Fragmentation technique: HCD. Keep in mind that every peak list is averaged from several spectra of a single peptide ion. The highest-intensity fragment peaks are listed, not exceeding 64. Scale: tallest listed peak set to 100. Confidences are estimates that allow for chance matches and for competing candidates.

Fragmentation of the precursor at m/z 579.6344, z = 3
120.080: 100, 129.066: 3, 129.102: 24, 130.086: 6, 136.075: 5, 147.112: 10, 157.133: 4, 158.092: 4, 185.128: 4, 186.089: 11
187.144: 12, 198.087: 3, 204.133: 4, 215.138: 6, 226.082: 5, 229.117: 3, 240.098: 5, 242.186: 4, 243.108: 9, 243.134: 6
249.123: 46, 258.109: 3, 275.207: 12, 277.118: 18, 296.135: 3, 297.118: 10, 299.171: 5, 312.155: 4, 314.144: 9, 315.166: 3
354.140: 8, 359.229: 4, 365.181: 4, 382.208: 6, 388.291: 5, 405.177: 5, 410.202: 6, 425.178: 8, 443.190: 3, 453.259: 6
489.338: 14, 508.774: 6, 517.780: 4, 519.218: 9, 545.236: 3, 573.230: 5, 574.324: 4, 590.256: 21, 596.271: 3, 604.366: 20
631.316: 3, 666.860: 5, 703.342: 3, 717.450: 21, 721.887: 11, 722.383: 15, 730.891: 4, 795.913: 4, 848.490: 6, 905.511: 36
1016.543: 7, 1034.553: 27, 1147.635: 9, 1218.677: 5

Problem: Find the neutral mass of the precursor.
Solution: Neutral mass = 3 × (m/z − 1.00728) = 1735.881 Da.

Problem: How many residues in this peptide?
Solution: It contains 15 residues.

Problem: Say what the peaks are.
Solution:
147.112,y1 +K
275.207,y2 +K
388.291,y3 +L
489.338,y4 +T
604.366,y5 +D
717.450,y6 +L
359.229,y6++
848.490,y7 +M
905.511,y8 +G
453.259,y8++
1034.553,y9 +E
517.780,y9++
1147.635,y10 +L
574.324,y10++
1218.677,y11 +A
666.860,y12++ +N
730.891,y13++ +Q
277.118,b2 +FE
405.177,b3 +Q
519.218,b4 +N
590.256,b5 +A
703.342,b6 +L
129.102,y1-H2O
130.086,y1-NH3
1016.543,y9-H2O
508.774,y9-H2O++
721.887,y13-H2O++
722.383,y13-NH3++
573.230,b5-NH3
249.123,a2
157.133,int. AL-CO
158.092,int. NA-CO
185.128,int. AL
186.089,int. NA
187.144,int. TL-CO
215.138,int. TL
229.117,int. LD
240.098,int. EQ-H2O
242.186,int. LK
243.108,int. QN
243.134,int. LE
258.109,int. EQ
299.171,int. NAL
314.144,int. QNA
443.190,int. EQNA
120.080,imm(F)

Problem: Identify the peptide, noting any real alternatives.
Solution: FEQNALEGMLDTLKK
Chance of being right: 99%

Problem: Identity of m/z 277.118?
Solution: The ion b2 accounts for m/z 277.118: the first 2 residues (FE), charge 1+.